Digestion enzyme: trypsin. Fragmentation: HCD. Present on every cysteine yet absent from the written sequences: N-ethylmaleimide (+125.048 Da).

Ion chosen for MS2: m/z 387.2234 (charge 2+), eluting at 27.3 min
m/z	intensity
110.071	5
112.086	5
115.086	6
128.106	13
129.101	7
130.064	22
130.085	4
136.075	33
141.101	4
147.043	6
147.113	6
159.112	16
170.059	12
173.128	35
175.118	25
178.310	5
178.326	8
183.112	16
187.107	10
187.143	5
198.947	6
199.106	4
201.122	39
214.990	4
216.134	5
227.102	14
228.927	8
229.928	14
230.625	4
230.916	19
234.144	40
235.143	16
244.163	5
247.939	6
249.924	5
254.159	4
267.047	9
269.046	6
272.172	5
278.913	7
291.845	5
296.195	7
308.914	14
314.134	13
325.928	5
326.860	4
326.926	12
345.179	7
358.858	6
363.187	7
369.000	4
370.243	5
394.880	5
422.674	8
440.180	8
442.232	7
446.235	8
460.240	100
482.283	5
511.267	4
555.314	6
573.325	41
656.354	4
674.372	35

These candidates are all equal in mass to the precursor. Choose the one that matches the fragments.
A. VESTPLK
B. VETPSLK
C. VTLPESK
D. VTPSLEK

(C)

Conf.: 99%
Ions assigned: 147.113 y1, 234.144 y2, 363.187 y3, 460.240 y4, 230.625 y4 2+, 573.325 y5, 674.372 y6, 201.122 b2, 129.101 y1-H2O, 130.085 y1-NH3, 216.134 y2-H2O, 345.179 y3-H2O, 442.232 y4-H2O, 555.314 y5-H2O, 183.112 b2-H2O, 296.195 b3-H2O, 173.128 a2, 199.106 internal PE-CO, 227.102 internal PE, 314.134 internal PES